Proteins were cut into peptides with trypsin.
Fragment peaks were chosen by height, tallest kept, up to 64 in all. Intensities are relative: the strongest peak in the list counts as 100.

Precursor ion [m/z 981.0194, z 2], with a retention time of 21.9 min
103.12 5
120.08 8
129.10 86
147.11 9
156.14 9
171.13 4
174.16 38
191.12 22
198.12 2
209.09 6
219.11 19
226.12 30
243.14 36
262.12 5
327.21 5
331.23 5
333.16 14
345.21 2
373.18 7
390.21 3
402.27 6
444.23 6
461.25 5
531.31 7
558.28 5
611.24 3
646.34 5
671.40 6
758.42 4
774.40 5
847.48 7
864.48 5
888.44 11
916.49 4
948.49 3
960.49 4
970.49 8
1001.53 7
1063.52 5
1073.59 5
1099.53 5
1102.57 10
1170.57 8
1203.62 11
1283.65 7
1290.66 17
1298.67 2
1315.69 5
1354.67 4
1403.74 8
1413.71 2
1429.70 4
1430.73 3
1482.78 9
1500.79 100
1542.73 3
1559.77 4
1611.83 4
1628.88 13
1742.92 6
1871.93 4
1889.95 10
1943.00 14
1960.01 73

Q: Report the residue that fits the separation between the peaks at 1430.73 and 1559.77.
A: It works out to 129.04, which fits glutamate (E) (residue mass 129.04).

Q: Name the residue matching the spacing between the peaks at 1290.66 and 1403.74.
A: Gap: 113.08 | Match: leucine or isoleucine (L/I) | Residue mass: 113.08

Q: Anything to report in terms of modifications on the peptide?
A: Modifications to report: none.

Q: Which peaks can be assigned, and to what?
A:
147.11  y1 +K
331.23  y3 +IA
402.27  y4 +A
531.31  y5 +E
646.34  y6 +D
774.40  y7 +Q
888.44  y8 +N
1001.53  y9 +L
1102.57  y10 +T
1203.62  y11 +T
1290.66  y12 +S
1403.74  y13 +L
1500.79  y14 +P
1628.88  y15 +K
1742.92  y16 +N
219.11  b2 +AF
333.16  b3 +N
461.25  b4 +K
671.40  b6 +PL
758.42  b7 +S
1073.59  b10 +TTL
1315.69  b12 +NQ
1430.73  b13 +D
1559.77  b14 +E
129.10  y1-H2O
1482.78  y14-H2O
1611.83  y15-NH3
444.23  b4-NH3
1298.67  b12-NH3
1413.71  b13-NH3
1542.73  b14-NH3
191.12  a2
243.14  int(NK)
262.12  int(FN)
390.21  int(FNK)
120.08  immonium F

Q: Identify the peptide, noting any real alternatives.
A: AFNKPLSTTLNQDEAIAK - 0.99

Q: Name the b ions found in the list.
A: b2, b3, b4, b6, b7, b10, b12, b13 and b14.